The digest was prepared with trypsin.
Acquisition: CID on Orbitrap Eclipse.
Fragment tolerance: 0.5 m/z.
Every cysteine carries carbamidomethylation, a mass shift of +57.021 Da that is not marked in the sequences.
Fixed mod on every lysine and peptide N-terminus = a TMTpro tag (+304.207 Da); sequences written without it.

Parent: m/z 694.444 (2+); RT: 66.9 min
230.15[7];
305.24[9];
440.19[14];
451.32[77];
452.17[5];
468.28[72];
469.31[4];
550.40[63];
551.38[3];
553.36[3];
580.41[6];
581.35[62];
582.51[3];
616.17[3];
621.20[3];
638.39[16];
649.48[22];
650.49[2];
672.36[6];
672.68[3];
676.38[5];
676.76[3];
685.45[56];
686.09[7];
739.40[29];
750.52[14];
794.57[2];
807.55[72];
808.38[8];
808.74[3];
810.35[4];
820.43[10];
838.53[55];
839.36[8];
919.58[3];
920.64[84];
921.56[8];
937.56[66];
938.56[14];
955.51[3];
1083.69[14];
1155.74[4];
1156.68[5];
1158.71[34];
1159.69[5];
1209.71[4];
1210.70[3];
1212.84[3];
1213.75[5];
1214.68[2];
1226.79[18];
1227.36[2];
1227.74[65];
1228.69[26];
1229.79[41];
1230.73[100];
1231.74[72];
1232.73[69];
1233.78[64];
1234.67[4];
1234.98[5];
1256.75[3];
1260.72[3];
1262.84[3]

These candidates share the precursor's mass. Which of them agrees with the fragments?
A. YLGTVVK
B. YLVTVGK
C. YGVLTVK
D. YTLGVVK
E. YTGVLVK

Select A (YLGTVVK). Matching the b and y ions to the spectrum gives 12 for A, 6 for B, 6 for C, 8 for D and 6 for E.

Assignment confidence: confident
Peak annotations:
mz,ion
451.32,y1
550.40,y2
649.48,y3
750.52,y4
807.55,y5
920.64,y6
468.28,b1
581.35,b2
638.39,b3
739.40,b4
838.53,b5
937.56,b6
820.43,b5-H2O
919.58,b6-H2O
440.19,a1
553.36,a2
685.45,precursor-H2O++
452.17,y1 iso1
469.31,b1 iso1
551.38,y2 iso1
582.51,b2 iso1
650.49,y3 iso1
808.38,y5 iso1
839.36,b5 iso1
921.56,y6 iso1
938.56,b6 iso1